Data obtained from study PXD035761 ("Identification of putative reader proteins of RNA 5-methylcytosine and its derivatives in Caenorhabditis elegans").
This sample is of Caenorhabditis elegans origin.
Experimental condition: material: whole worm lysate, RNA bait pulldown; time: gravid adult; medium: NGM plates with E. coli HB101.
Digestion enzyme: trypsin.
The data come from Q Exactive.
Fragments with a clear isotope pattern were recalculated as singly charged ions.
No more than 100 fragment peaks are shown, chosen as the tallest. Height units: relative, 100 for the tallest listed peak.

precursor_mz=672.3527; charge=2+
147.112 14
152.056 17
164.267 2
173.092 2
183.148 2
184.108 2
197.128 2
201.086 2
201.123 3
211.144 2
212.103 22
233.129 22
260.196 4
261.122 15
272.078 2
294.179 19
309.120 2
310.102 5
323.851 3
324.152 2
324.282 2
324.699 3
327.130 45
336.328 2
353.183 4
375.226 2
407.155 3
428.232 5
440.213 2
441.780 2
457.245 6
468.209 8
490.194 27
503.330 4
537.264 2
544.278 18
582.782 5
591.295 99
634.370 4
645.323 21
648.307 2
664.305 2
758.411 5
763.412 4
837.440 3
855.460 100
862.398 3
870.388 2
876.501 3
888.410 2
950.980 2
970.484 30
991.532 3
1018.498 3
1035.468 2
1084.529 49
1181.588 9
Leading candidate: (pyro)-QIQDLEMSLRK
Chance of being right: 90%
Molecular formula: C57H98N16O19S; Calculated mass: 1342.6915 Da; Precursor mass error: -0.5 ppm; Backbone bonds with an ion: 6 of 10; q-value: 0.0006; Protein match: Myosin-4 (unc-54, P02566); Protein positions: 962-972
Annotated peaks:
* 147.112 = y1
* 468.209 = b4
* 634.370 = y5
* 763.412 = y6
* 353.183 = b3
* 503.330 = y4
* 991.532 = y8
* 876.501 = y7
* 440.213 = a4
* 197.128 = a2